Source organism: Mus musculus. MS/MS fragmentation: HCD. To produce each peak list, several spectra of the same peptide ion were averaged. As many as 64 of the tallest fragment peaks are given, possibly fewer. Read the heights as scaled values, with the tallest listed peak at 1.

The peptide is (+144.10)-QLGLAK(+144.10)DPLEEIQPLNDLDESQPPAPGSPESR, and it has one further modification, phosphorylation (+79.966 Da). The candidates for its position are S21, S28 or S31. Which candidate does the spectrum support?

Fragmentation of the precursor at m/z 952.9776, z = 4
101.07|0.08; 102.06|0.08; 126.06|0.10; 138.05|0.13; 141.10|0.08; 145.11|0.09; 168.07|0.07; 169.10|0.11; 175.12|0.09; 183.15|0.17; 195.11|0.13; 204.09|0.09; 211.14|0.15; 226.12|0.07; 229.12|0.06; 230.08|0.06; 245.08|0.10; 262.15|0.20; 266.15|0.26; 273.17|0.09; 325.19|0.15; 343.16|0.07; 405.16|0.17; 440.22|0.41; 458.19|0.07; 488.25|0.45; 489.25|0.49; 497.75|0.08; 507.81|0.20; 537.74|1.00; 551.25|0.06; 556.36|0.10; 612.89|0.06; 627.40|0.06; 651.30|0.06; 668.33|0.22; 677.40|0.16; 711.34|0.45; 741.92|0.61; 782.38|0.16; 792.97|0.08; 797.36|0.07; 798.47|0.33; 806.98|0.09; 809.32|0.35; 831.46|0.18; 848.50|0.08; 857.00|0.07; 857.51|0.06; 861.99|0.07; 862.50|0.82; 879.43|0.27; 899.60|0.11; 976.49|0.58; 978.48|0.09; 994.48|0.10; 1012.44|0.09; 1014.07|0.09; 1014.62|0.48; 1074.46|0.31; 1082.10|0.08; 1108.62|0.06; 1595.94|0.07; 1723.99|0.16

The modification is located at S28, i.e. (+144.10)-QLGLAK(+144.10)DPLEEIQPLNDLDESQPPAPGS(+79.97)PESR. For y2 at 262.15 and y4 at 488.25, S28 gives a match and placement on S31 gives none. The evidence from y10(2+) at 537.74, y7 at 809.32 and y10 at 1074.46 fits S28 and not S21.

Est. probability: 0.99
Matched peaks: 175.12 -> y1 | 262.15 -> y2 | 488.25 -> y4 | 809.32 -> y7 | 405.16 -> y7(2+) | 1074.46 -> y10 | 537.74 -> y10(2+) | 273.17 -> b1 | 556.36 -> b4 | 627.40 -> b5 | 899.60 -> b6 | 1014.62 -> b7 | 507.81 -> b7(2+) | 612.89 -> b9(2+) | 677.40 -> b10(2+) | 741.92 -> b11(2+) | 1595.94 -> b12 | 798.47 -> b12(2+) | 1723.99 -> b13 | 862.50 -> b13(2+) | 1082.10 -> b17(2+) | 711.34 -> y7-98 | 782.38 -> y8-98 | 879.43 -> y9-98 | 440.22 -> y9-98(2+) | 976.49 -> y10-98 | 141.10 -> int(PA-28) | 169.10 -> int(PA) | 183.15 -> int(PL-28) | 195.11 -> int(PP) | 211.14 -> int(PL) | 226.12 -> int(QP) | 229.12 -> int(DL) | 230.08 -> int(ND) | 245.08 -> int(DE) | 266.15 -> int(PPA) | 325.19 -> int(PLN) | 343.16 -> int(LND) | 458.19 -> int(NDLD) | 668.33 -> int(PLNDLD) | 101.07 -> immonium Q | 102.06 -> immonium E | 145.11 -> tag ion